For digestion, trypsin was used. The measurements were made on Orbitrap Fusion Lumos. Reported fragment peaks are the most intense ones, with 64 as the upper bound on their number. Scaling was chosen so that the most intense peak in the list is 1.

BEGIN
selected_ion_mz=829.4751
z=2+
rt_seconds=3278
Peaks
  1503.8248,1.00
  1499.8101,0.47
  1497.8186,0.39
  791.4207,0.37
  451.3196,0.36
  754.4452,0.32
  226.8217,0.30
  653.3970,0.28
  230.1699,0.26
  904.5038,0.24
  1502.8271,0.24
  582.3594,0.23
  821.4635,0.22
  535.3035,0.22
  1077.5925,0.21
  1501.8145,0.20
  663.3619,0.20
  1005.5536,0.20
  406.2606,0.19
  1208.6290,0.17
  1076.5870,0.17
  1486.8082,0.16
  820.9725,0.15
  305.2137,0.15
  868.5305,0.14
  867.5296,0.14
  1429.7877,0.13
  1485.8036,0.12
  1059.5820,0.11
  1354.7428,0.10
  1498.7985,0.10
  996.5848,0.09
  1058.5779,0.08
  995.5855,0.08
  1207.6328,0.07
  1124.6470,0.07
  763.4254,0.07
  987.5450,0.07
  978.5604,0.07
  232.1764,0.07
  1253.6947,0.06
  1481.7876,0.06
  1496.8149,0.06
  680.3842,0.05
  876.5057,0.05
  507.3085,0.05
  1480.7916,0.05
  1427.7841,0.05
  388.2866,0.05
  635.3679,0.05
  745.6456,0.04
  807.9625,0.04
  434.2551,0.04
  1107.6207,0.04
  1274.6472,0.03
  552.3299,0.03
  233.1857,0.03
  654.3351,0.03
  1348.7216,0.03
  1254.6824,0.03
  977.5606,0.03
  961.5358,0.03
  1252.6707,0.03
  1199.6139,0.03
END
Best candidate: [+304.2071]-TEQQLTAMK[+304.2071] [0.99]
PTMs: a TMTpro tag on the N-terminus and a TMTpro tag on K9 | Error: -0.6 ppm | Matched intensity: 45% | Bond coverage: 8 of 8 | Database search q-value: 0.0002 | Precursor neutral mass: 1656.936 Da | Order taken from the database: none
Peak identities: 305.2137 = whole tag | 406.2606 = b1 | 451.3196 = y1 | 507.3085 = a2 | 535.3035 = b2 | 582.3594 = y2 | 635.3679 = a3 | 653.3970 = y3 | 663.3619 = b3 | 754.4452 = y4 | 763.4254 = a4 | 791.4207 = b4 | 867.5296 = y5 | 868.5305 = y5 isotope | 876.5057 = a5 | 904.5038 = b5 | 977.5606 = a6 | 978.5604 = y6-NH3 | 987.5450 = b6-H2O | 995.5855 = y6 | 996.5848 = y6 isotope | 1005.5536 = b6 | 1058.5779 = b7-H2O | 1076.5870 = b7 | 1077.5925 = b7 isotope | 1207.6328 = b8